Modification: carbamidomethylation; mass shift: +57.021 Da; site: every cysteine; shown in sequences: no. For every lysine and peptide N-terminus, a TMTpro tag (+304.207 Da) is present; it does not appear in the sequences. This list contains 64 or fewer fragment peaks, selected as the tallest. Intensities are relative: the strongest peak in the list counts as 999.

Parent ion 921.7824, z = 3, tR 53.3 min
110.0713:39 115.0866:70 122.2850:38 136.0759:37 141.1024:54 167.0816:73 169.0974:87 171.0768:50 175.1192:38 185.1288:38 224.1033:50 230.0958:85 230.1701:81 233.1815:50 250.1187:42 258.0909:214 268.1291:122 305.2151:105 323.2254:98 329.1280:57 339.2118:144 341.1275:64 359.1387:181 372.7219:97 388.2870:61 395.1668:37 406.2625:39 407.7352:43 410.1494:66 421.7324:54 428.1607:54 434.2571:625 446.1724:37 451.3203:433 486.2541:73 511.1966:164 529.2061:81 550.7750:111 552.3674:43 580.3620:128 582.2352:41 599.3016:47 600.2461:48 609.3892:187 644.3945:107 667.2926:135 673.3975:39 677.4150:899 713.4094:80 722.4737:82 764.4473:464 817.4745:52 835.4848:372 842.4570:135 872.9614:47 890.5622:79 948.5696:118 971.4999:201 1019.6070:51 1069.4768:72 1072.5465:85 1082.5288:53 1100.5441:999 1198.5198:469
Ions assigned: 451.3203: y1 +K, 580.3620: y2 +E, 677.4150: y3 +P, 339.2118: y3^2, 764.4473: y4 +S, 835.4848: y5 +A, 948.5696: y6 +I, 1019.6070: y7 +A, 434.2571: b1 +E, 644.3945: b3 +PL, 1069.4768: b6 +S[+79.9663]EE, 1198.5198: b7 +E, 817.4745: y5-H2O, 713.4094: b4-H3PO4, 842.4570: b5-H3PO4, 971.4999: b6-H3PO4, 1100.5441: b7-H3PO4, 406.2625: a1, 185.1288: AI internal, 230.0958: PC-CO internal, 258.0909: PC internal, 341.1275: PCT-H2O internal, 359.1387: PCT internal, 446.1724: PCTS internal, 305.2151: cleaved tag
Peptide candidates:
1. EPLS[+79.9663]EEEPCTSTAIASPEK (confidence 0.99)
PTMs: phosphorylation on S4; Elemental formula: C102[13C]14H190N23[15N]4O45PS; Share of listed intensity explained: 69%; From protein: Nucleolar protein 58 (NOP58, Q9Y2X3); Protein positions: 499-517; Measured neutral mass: 2762.325 Da; Peptide ends: one end was not made by the enzyme; Order not shown by the fragments: P2-L3, S4-E6, P8-T12

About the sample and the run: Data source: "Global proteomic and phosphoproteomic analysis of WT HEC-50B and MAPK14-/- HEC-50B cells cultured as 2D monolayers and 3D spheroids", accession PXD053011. Origin (species): Homo sapiens. Recorded for this sample: strain: HEC-50B; material: cells; time: 12 days culture; extract: phosphopeptides (Fe-NTA enrichment); mixed conditions: wild type and MAPK14 knockout, 2D monolayer and 3D spheroid; fraction: 4. The proteins were cleaved with trypsin. Fragment spectra were generated by HCD and measured on Orbitrap Exploris 480.